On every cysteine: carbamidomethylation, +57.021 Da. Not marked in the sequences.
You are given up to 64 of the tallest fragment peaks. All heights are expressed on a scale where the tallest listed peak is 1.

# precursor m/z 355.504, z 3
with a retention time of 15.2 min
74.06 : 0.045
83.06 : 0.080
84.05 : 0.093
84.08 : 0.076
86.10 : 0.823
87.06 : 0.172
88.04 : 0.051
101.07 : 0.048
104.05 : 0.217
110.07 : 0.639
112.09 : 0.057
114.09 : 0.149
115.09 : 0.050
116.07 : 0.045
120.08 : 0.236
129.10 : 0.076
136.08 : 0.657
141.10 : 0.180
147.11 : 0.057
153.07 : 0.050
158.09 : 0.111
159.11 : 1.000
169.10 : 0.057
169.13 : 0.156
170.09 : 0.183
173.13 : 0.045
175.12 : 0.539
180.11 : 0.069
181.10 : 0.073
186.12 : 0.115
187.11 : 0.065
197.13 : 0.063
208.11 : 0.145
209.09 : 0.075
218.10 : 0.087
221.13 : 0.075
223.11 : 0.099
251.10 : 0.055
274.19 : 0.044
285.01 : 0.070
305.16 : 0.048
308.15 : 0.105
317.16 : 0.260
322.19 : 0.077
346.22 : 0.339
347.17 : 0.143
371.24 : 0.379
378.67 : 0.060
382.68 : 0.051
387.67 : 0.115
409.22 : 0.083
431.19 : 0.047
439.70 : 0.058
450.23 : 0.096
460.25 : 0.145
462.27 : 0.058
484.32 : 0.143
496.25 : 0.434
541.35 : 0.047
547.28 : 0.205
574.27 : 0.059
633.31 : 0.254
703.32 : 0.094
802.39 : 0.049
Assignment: SVNMHSSFR
Conf.: confident
Calculated mass: 1063.4869 Da
Bond coverage: 7 of 8
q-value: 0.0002
Order not fixed by the main ion series: S1-V2
Marked peaks: a2 159.11, H immonium 110.07, y1 175.12, y4 496.25, y5++ 317.16, y5 633.31, F immonium 120.08, M immonium 104.05, N immonium 87.06, y1-NH3 158.09, y5-H2O++ 308.15, y3 409.22, y2 322.19, b2 187.11, y7++ 439.70, b2-H2O 169.10, R-NH3 immonium 112.09, y6++ 382.68, y2-NH3 305.16, y7-NH3++ 431.19

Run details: The peptides come from proteins digested with trypsin. The data were collected using HCD fragmentation.